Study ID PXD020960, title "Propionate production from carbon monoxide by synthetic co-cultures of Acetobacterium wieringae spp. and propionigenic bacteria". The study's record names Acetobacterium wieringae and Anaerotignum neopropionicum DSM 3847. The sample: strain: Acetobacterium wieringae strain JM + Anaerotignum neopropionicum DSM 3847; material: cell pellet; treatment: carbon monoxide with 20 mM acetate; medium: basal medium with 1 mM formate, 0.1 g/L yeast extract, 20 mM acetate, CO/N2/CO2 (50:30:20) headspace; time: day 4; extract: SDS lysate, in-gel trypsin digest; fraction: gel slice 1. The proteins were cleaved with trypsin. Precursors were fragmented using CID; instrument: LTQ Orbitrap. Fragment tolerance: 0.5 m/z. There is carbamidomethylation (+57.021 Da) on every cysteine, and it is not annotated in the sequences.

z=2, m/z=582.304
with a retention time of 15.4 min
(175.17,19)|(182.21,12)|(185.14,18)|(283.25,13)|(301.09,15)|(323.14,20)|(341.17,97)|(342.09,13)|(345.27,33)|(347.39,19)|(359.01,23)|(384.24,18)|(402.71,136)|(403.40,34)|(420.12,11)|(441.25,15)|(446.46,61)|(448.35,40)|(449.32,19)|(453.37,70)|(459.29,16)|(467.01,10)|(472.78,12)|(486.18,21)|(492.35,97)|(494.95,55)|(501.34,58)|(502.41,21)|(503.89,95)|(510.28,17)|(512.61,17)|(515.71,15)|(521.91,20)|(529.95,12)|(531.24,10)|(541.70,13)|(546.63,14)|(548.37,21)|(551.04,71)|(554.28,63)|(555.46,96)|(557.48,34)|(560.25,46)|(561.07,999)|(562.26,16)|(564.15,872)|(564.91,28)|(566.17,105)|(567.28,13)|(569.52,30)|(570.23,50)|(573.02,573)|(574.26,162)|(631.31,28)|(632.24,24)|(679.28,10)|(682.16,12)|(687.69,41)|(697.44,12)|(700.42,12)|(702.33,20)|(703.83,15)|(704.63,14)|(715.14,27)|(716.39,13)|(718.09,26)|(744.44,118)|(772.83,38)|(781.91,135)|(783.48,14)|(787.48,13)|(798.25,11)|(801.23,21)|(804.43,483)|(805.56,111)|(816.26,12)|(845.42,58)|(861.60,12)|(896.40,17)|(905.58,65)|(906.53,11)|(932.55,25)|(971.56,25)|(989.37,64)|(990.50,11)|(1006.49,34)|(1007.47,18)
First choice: GSSSTGLQTGIR (confidence 0.99)
Molecular formula: C46H82N16O19; Calculated mass: 1162.5942 Da; Bond coverage: 6 of 11; Measured neutral mass: 1162.593 Da; Cleavage: one end was not made by the enzyme; Order not fixed by the main ion series: G1-S3, G6-Q8, G10-I11
Interpreted peaks: 345.27 is y3+ | 744.44 is y7+ | 845.42 is y8+ | 932.55 is y9+ | 718.09 is b8+ | 989.37 is b11+ | 801.23 is b9-H2O+ | 971.56 is b11-H2O+ | 573.02 is precursor-H2O++ | 990.50 is b11+ 13C